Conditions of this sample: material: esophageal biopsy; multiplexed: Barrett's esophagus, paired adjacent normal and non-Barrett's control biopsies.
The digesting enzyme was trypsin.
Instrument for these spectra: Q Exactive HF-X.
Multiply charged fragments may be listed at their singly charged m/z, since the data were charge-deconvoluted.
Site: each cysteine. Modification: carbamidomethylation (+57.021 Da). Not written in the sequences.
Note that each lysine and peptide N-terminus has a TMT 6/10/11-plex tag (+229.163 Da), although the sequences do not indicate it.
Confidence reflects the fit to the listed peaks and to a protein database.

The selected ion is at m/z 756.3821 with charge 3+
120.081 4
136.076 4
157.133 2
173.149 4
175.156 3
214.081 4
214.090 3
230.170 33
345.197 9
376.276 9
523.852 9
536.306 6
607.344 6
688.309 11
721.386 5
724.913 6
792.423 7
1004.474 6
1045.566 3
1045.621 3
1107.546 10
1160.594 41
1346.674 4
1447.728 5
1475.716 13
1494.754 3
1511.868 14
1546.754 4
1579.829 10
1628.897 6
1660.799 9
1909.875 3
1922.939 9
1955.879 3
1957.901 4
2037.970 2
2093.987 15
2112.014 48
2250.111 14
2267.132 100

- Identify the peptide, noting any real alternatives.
  DGGNDKDWEANACK (99%)

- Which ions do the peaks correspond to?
  230.170 tag ion
345.197 b1
376.276 y1
536.306 y2
607.344 y3
688.309 b5
721.386 y4
792.423 y5
1045.566 b6
1107.546 y7
1160.594 b7
1346.674 b8
1447.728 a9
1475.716 b9
1546.754 b10
1579.829 y9
1660.799 b11
1922.939 y13
2267.132 prec

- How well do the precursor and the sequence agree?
  Theory gives m/z 756.3825; the error is then -0.5 ppm.

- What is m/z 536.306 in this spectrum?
  Peak at m/z 536.306, assigned y2: the last 2 residues (CK), charge 1+.

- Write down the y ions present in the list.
  y1, y2, y3, y4, y5, y7, y9 and y13.

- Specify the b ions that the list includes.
  b1, b5, b6, b7, b8, b9, b10 and b11.